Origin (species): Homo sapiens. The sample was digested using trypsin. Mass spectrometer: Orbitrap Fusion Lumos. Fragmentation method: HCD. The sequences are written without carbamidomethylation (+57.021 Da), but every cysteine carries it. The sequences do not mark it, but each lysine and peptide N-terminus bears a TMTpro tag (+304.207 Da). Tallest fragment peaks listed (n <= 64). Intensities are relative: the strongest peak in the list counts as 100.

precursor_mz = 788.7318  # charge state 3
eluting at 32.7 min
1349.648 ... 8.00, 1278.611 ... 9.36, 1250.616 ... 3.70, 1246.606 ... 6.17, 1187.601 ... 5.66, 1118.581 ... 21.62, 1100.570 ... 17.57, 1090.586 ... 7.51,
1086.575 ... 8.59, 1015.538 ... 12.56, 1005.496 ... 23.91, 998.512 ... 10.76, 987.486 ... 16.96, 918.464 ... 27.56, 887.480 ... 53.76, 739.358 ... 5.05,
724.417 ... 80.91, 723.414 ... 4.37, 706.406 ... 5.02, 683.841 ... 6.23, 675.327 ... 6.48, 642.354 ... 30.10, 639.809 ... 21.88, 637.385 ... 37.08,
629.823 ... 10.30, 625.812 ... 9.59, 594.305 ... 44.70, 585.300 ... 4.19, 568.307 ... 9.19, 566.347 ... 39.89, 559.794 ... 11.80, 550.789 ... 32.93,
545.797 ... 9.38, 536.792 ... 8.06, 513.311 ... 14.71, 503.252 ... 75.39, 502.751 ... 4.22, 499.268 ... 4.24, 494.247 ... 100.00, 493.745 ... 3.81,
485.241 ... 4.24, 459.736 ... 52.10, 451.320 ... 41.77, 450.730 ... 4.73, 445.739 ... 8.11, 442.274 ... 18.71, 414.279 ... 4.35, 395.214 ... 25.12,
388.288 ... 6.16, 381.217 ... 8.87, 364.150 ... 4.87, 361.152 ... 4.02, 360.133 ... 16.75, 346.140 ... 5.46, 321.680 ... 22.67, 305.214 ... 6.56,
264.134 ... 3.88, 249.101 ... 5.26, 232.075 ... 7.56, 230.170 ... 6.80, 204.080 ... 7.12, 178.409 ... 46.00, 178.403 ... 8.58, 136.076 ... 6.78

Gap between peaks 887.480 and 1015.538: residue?
A residue mass of 128.059, that of glutamine (Q), matches the observed gap of 128.058.

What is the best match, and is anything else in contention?
  HAEFESLCAQYSADK - 0.99

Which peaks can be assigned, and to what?
136.076 (Y immonium), 204.080 (int. CA-CO), 232.075 (int. CA), 305.214 (tag ion), 321.680 (b3++), 346.140 (int. FES-H2O), 360.133 (int. CAQ), 361.152 (int. SLC), 364.150 (int. FES), 395.214 (b4++), 414.279 (a1+), 442.274 (b1+), 450.730 (b5-H2O++), 451.320 (y1+), 459.736 (b5++), 494.247 (b6-H2O++), 499.268 (y6-H2O++), 503.252 (b6++), 513.311 (b2+), 550.789 (b7-H2O++), 559.794 (b7++), 566.347 (y2+), 637.385 (y3+), 639.809 (b8++), 642.354 (b3+), 675.327 (b9++), 706.406 (y4-H2O+), 724.417 (y4+), 739.358 (b10++), 887.480 (y5+), 918.464 (b5+), 987.486 (b6-H2O+), 998.512 (y6-NH3+), 1005.496 (b6+), 1015.538 (y6+), 1086.575 (y7+), 1090.586 (a7+), 1100.570 (b7-H2O+), 1118.581 (b7+), 1246.606 (y8+), 1250.616 (a8+), 1278.611 (b8+), 1349.648 (b9+)

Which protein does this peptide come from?
Lipopolysaccharide-responsive and beige-like anchor protein (LRBA, P50851), residues 1914 to 1928.

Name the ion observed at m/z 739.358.
The peak at m/z 739.358 is the ion b10++, which here means the first 10 residues (HAEFESLCAQ), charge 2+.

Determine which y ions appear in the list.
y1, y2, y3, y4, y5, y6, y7 and y8.